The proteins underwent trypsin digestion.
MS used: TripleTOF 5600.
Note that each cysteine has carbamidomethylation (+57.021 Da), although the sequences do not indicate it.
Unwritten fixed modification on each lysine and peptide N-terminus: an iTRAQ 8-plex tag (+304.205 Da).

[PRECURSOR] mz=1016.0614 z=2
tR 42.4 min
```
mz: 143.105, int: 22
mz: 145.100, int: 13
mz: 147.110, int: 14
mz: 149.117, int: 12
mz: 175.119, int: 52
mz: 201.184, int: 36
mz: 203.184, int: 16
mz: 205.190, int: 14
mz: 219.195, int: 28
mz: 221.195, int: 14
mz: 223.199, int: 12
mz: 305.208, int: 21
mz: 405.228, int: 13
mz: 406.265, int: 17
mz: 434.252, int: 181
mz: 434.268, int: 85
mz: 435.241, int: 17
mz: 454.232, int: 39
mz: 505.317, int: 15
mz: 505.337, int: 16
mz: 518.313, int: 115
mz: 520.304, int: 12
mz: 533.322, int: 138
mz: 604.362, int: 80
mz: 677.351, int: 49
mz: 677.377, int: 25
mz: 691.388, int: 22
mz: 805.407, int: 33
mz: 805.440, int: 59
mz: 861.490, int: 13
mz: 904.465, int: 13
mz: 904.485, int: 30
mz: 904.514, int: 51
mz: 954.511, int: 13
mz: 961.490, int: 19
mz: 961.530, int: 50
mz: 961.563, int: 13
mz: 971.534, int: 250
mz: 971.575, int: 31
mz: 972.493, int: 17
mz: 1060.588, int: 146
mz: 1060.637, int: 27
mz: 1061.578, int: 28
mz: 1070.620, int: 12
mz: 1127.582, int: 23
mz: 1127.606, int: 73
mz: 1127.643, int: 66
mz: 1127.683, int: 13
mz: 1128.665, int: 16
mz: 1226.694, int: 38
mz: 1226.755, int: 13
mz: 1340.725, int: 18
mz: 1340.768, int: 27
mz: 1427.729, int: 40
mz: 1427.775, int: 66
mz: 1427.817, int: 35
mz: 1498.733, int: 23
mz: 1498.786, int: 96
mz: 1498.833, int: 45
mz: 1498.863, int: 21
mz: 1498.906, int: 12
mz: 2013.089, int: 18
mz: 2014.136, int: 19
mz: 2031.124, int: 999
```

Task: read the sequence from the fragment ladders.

The precursor ion (m/z 1016.0614, charge 2+) has a neutral mass of 2030.108 Da.

From the C-terminus, the y series, with water plus one proton (19.018) as its origin:
y1 175.119: +156.101 = R
y3 405.228: +230.109 = a gap consistent with E + T, or M + V
y4 518.313: +113.085 = L/I
y? 971.534: +453.221 = unidentified residues
y? 1070.620: +99.086 = V
y? 1226.694: +156.074 = a gap consistent with G + V
y? 1340.725: +114.031 = N
y? 1427.775: +87.050 = S
Step from the final y ion to the whole peptide (MH+): 603.34 = unidentified residues

The b ladder begins at 1.007 (a proton) and is read from the N-terminus:
b1 434.252: +433.245 = E with the terminal +304.21
b2 533.322: +99.070 = V
b3 604.362: +71.040 = A
b4 691.388: +87.026 = S
b5 805.440: +114.052 = N
b6 904.514: +99.074 = V
b7 961.530: +57.016 = G
b8 1060.588: +99.058 = V

Putting the steps together: EVASNVGV{453.221}L{230.109}R. This is not a full sequence. L stands for leucine or isoleucine, which have the same mass.

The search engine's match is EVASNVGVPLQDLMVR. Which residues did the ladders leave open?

PLQD accounts for the 453.221 gap (calc. 453.222).
MV accounts for the 230.109 gap (calc. 230.109).
Calculated mass 2030.114 Da; observed 2030.108 Da.

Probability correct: 99%
What each peak is:
| m/z | ion |
|---|---|
| 175.119 | y1 |
| 405.228 | y3 |
| 406.265 | a1 |
| 434.252 | b1 |
| 454.232 | PLQD internal |
| 505.337 | a2 |
| 518.313 | y4 |
| 533.322 | b2 |
| 604.362 | b3 |
| 691.388 | b4 |
| 805.440 | b5 |
| 904.514 | b6 |
| 954.511 | y8-17 |
| 961.530 | b7 |
| 971.534 | y8 |
| 1060.588 | b8 |
| 1070.620 | y9 |
| 1127.606 | y10 |
| 1226.694 | y11 |
| 1340.725 | y12 |
| 1427.775 | y13 |
| 1498.786 | y14 |
| 2031.124 | precursor |